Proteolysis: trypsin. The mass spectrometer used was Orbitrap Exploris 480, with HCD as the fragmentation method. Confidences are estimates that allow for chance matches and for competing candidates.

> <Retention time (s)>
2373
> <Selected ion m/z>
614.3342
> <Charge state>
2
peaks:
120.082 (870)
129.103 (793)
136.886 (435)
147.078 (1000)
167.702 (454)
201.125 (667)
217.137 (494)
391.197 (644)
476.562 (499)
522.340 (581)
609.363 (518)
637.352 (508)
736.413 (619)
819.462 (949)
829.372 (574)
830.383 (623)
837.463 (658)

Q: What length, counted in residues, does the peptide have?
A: Residue count: 11.

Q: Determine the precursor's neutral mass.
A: The calculation (m/z − 1.00728) × 2 returns 1226.654 Da.

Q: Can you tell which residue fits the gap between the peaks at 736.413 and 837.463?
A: Between the peaks lies a gap of 101.050, matching threonine (T), for which the residue mass is 101.048.

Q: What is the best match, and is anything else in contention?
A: SLIHWVTPFGA
Posterior probability: 99%

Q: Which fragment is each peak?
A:
147.078	y2
391.197	y4
201.125	b2
637.352	b5
736.413	b6
837.463	b7
819.462	b7-H2O
120.082	imm. F

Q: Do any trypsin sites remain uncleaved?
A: The peptide contains none.

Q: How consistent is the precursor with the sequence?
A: The expected m/z is 614.3297, making the error +7.4 ppm.

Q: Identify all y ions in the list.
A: y2 and y4.

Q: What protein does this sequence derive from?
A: Nitrate reductase (C3Y92_01875, A0A4P6HHU4, Solidesulfovibrio carbinolicus), residues 54 to 64.